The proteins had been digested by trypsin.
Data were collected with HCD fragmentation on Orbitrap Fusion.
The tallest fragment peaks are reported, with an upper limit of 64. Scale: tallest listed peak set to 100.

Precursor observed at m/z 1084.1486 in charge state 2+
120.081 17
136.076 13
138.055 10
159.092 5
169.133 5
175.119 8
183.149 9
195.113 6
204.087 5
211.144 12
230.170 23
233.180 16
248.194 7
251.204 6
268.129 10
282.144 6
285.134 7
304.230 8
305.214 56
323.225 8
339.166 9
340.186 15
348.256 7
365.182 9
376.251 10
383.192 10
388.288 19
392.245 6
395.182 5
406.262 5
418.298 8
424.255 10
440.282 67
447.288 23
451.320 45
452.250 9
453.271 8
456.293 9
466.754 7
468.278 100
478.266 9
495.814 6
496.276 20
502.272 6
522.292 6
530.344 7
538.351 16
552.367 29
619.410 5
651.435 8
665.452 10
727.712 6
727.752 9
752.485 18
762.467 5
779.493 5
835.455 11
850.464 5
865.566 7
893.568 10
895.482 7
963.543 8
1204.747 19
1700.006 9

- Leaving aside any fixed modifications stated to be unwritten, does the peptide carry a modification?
  Yes, it is modified: a TMTpro tag on the N-terminus and a TMTpro tag on K14.

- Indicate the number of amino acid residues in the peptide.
  The peptide has 14 residues.

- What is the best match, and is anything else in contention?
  {"(tmtpro)-YPPSTLPLEISITK(tmtpro)": "99%"}

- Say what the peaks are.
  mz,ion
468.278,b1+
440.282,a1+
305.214,tag ion
451.320,y1+
552.367,y2+
496.276,internal PPSTL
1204.747,y8+
752.485,y4+
340.186,internal PLE
136.076,Imm-Y
665.452,y3+
383.192,internal PPST
1700.006,y13+
963.543,b6+
453.271,internal LPLE
865.566,y5+
282.144,internal PPS
850.464,b5+